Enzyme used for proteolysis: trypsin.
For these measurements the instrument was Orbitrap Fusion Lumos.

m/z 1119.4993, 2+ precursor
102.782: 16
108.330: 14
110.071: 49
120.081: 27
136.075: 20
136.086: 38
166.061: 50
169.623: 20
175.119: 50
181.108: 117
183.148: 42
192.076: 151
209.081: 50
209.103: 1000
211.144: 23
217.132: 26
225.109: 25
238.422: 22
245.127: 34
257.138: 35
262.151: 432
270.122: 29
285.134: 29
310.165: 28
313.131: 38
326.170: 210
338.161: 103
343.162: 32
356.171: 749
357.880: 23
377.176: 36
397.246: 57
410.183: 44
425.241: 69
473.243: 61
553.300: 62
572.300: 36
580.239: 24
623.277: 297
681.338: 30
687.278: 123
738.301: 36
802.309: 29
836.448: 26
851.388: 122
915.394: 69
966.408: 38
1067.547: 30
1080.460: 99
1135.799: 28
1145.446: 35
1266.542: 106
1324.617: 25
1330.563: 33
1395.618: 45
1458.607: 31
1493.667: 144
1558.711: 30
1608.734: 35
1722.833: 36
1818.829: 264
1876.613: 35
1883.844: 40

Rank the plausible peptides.
AHFPLDVQWNDLDYM(ox)DSR
Confidence: almost certain, 99%

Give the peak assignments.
{"209.103": "b_2", "356.171": "b_3", "262.151": "y_2", "623.277": "y_5-CH4SO", "1818.829": "y_15-CH4SO", "326.170": "int PLD", "1493.667": "y_12-CH4SO", "687.278": "y_5", "851.388": "y_7-CH4SO", "181.108": "a_2", "1266.542": "y_10-CH4SO", "338.161": "b_3-H2O", "1080.460": "y_9-CH4SO", "915.394": "y_7", "425.241": "int PLDV", "553.300": "int PLDVQ", "473.243": "int FPLD", "175.119": "y_1", "110.071": "Imm-H", "183.148": "int PL-CO", "377.176": "y_3", "257.138": "int HF-CO", "245.127": "y_2-NH3", "1330.563": "y_10", "343.162": "int DVQ", "1458.607": "y_11", "681.338": "b_6", "802.309": "y_6", "285.134": "int HF", "120.081": "Imm-F", "211.144": "int PL", "136.075": "Imm-Y"}

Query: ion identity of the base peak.
For m/z 209.103, the assignment is b_2: the first 2 residues (AH), charge 1+.

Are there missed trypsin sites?
No missed cleavages.